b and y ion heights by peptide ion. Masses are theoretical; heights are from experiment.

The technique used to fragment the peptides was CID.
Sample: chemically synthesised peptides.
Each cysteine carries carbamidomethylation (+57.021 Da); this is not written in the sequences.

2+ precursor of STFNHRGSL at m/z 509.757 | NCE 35
BEGIN PEAKS
189.09: 6 [b2]
216.63: 1 [y4 2+]
276.16: 1 [y3]
285.16: 3 [y5 2+]
336.16: 2 [b3]
342.18: 11 [y6 2+]
372.18: 8 [b6 2+]
400.69: 8 [b7 2+]
415.72: 100 [y7 2+]
432.26: 22 [y4]
444.21: 47 [b8 2+]
450.20: 4 [b4]
466.24: 25 [y8 2+]
569.32: 38 [y5]
587.26: 7 [b5]
683.36: 44 [y6]
743.36: 5 [b6]
800.38: 2 [b7]
830.43: 27 [y7]
END PEAKS

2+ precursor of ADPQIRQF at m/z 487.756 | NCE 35
BEGIN PEAKS
166.09: 1 [y1]
294.14: 1 [y2]
394.72: 100 [y6 2+]
405.22: 6 [b7 2+]
412.18: 1 [b4]
450.25: 4 [y3]
525.27: 3 [b5]
563.33: 2 [y4]
681.37: 2 [b6]
788.44: 4 [y6]
809.43: 2 [b7]
END PEAKS

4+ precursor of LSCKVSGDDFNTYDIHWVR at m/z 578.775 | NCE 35
BEGIN PEAKS
201.12: 4 [b2]
274.19: 2 [y2]
299.17: 4 [y4 2+]
338.18: 2 [b6 2+]
355.71: 14 [y5 2+]
401.87: 1 [y9 3+]
413.22: 2 [y6 2+]
424.20: 3 [b8 2+]
450.89: 3 [y10 3+]
460.27: 6 [y3]
481.72: 8 [b9 2+]
489.25: 7 [b4]
494.75: 7 [y7 2+]
527.58: 3 [y12 3+]
545.28: 17 [y8 2+]
546.58: 8 [y13 3+]
555.25: 11 [b10 2+]
588.32: 4 [b5]
597.33: 8 [y4]
602.30: 29 [y9 2+]
608.62: 3 [y15 3+]
612.27: 7 [b11 2+]
618.28: 3 [b16 3+]
651.31: 7 [y16 3+]
662.80: 4 [b12 2+]
675.35: 9 [b6]
680.30: 2 [b17 3+]
704.66: 100 [y17 3+]
710.41: 6 [y5]
713.33: 2 [b18 3+]
732.37: 3 [b7]
733.35: 2 [y11 2+]
733.67: 88 [y18 3+]
744.33: 5 [b13 2+]
790.86: 3 [y12 2+]
801.84: 5 [b14 2+]
819.37: 10 [y13 2+]
825.44: 4 [y6]
847.40: 3 [b8]
858.38: 1 [b15 2+]
862.89: 6 [y14 2+]
912.42: 5 [y15 2+]
962.42: 4 [b9]
988.50: 2 [y7]
END PEAKS

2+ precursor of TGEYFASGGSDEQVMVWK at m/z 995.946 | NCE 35
BEGIN PEAKS
288.12: 3 [b3]
333.19: 24 [y2]
432.26: 20 [y3]
451.18: 7 [b4]
561.27: 1 [y9 2+]
563.30: 32 [y4]
589.78: 1 [y10 2+]
598.25: 13 [b5]
661.81: 4 [y12 2+]
662.37: 13 [y5]
669.29: 14 [b6]
697.32: 3 [y13 2+]
756.32: 10 [b7]
770.86: 4 [y14 2+]
790.43: 20 [y6]
813.34: 6 [b8]
852.39: 34 [y15 2+]
870.36: 8 [b9]
916.91: 4 [y16 2+]
919.47: 15 [y7]
945.42: 10 [y17 2+]
957.39: 10 [b10]
1034.50: 23 [y8]
1072.42: 11 [b11]
1121.53: 24 [y9]
1178.55: 42 [y10]
1201.46: 21 [b12]
1235.57: 85 [y11]
1322.60: 100 [y12]
1329.52: 7 [b13]
1393.64: 65 [y13]
1428.59: 24 [b14]
1540.71: 27 [y14]
1559.63: 18 [b15]
1658.70: 42 [b16]
1703.77: 1 [y15]
1844.78: 10 [b17]
END PEAKS

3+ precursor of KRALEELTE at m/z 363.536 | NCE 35
BEGIN PEAKS
148.06: 14 [y1]
249.11: 3 [y2]
420.75: 17 [b7 2+]
471.27: 100 [b8 2+]
END PEAKS

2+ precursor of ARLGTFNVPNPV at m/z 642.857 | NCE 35
BEGIN PEAKS
215.14: 25 [y2]
329.18: 2 [y3]
341.23: 1 [b3]
398.25: 1 [b4]
426.23: 47 [y4]
478.77: 2 [b9 2+]
499.30: 4 [b5]
525.30: 9 [y5]
535.79: 7 [b10 2+]
584.32: 67 [b11 2+]
607.34: 1 [y11 2+]
760.41: 6 [b7]
786.41: 2 [y7]
859.48: 100 [b8]
956.53: 2 [b9]
1057.57: 3 [y10]
1070.57: 45 [b10]
END PEAKS

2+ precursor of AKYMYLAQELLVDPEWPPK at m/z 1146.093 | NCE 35
BEGIN PEAKS
341.22: 19 [y3]
363.20: 2 [b3]
494.24: 2 [b4]
527.30: 20 [y4]
656.34: 1 [y5]
657.31: 4 [b5]
661.85: 2 [y11 2+]
725.88: 1 [y12 2+]
753.39: 100 [y6]
770.39: 14 [b6]
841.43: 14 [b7]
868.42: 73 [y7]
882.95: 2 [b15 2+]
899.47: 2 [y15 2+]
967.49: 41 [y8]
969.49: 14 [b8]
1024.51: 2 [b17 2+]
1046.53: 1 [y17 2+]
1073.04: 2 [b18 2+]
1080.57: 34 [y9]
1098.53: 19 [b9]
1110.57: 3 [y18 2+]
1193.66: 26 [y10]
1211.61: 26 [b10]
1322.70: 20 [y11]
1324.70: 43 [b11]
1423.77: 90 [b12]
1450.76: 19 [y12]
1521.79: 29 [y13]
1538.79: 66 [b13]
1634.88: 11 [y14]
1635.85: 7 [b14]
1764.89: 8 [b15]
1797.94: 6 [y15]
1928.98: 2 [y16]
1950.97: 35 [b16]
END PEAKS

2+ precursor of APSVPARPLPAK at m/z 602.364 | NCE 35
BEGIN PEAKS
256.13: 5 [b3]
315.20: 8 [y3]
355.20: 9 [b4]
425.27: 16 [y8 2+]
474.80: 7 [y9 2+]
493.79: 2 [b10 2+]
518.32: 9 [y10 2+]
523.29: 1 [b6]
525.34: 4 [y5]
529.31: 4 [b11 2+]
566.85: 25 [y11 2+]
679.39: 4 [b7]
681.44: 1 [y6]
752.48: 2 [y7]
849.53: 100 [y8]
889.53: 19 [b9]
948.60: 4 [y9]
1035.63: 9 [y10]
1057.62: 7 [b11]
END PEAKS

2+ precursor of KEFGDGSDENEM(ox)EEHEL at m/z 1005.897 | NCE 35
BEGIN PEAKS
398.20: 11 [y3]
405.21: 2 [b3]
462.23: 2 [b4]
527.25: 5 [y4]
577.26: 41 [b5]
656.29: 7 [y5]
721.32: 5 [b7]
803.32: 16 [y6]
836.34: 41 [b8]
875.83: 57 [b15 2+]
877.33: 16 [y15 2+]
932.37: 14 [y7]
940.35: 100 [b16 2+]
941.85: 14 [y16 2+]
965.38: 34 [b9]
1046.41: 11 [y8]
1079.43: 7 [b10]
1175.45: 23 [y9]
1208.47: 11 [b11]
1290.48: 9 [y10]
1355.51: 5 [b12]
1377.51: 5 [y11]
1434.53: 48 [y12]
1484.55: 11 [b13]
1549.56: 9 [y13]
1606.58: 7 [y14]
1613.59: 18 [b14]
1753.65: 7 [y15]
END PEAKS

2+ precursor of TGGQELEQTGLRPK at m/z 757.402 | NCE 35
BEGIN PEAKS
244.17: 29 [y2]
344.16: 17 [b4]
400.27: 48 [y3]
473.20: 21 [b5]
513.35: 19 [y4]
521.31: 9 [y9 2+]
570.37: 100 [y5]
585.83: 9 [y10 2+]
586.28: 47 [b6]
635.82: 5 [b12 2+]
649.86: 3 [y11 2+]
671.42: 90 [y6]
684.35: 10 [b13 2+]
715.33: 17 [b7]
799.48: 98 [y7]
843.38: 9 [b8]
928.52: 100 [y8]
944.43: 7 [b9]
1001.45: 5 [b10]
1041.61: 52 [y9]
1114.54: 7 [b11]
1170.65: 17 [y10]
1270.64: 40 [b12]
END PEAKS

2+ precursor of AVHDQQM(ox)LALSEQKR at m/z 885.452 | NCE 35
BEGIN PEAKS
308.17: 8 [b3]
423.20: 38 [b4]
431.27: 31 [y3]
551.26: 15 [b5]
560.32: 31 [y4]
647.35: 85 [y5]
670.32: 8 [b12 2+]
674.36: 15 [y11 2+]
679.32: 31 [b6]
731.87: 38 [y12 2+]
760.43: 62 [y6]
800.40: 100 [y13 2+]
826.35: 31 [b7]
831.47: 100 [y7]
849.93: 31 [y14 2+]
939.44: 23 [b8]
944.55: 38 [y8]
1010.47: 31 [b9]
1091.59: 15 [y9]
1123.56: 46 [b10]
1210.59: 8 [b11]
1219.65: 15 [y10]
1339.63: 15 [b12]
1347.70: 46 [y11]
1462.73: 31 [y12]
1595.78: 15 [b14]
END PEAKS

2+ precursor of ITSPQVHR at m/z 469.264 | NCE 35
BEGIN PEAKS
175.12: 6 [y1]
215.14: 12 [b2]
270.16: 1 [y4 2+]
312.18: 10 [y2]
318.68: 30 [y5 2+]
362.20: 100 [y6 2+]
382.21: 1 [b7 2+]
411.25: 8 [y3]
412.72: 32 [y7 2+]
539.30: 4 [y4]
626.35: 3 [b6]
636.36: 51 [y5]
723.39: 54 [y6]
763.41: 6 [b7]
824.44: 7 [y7]
END PEAKS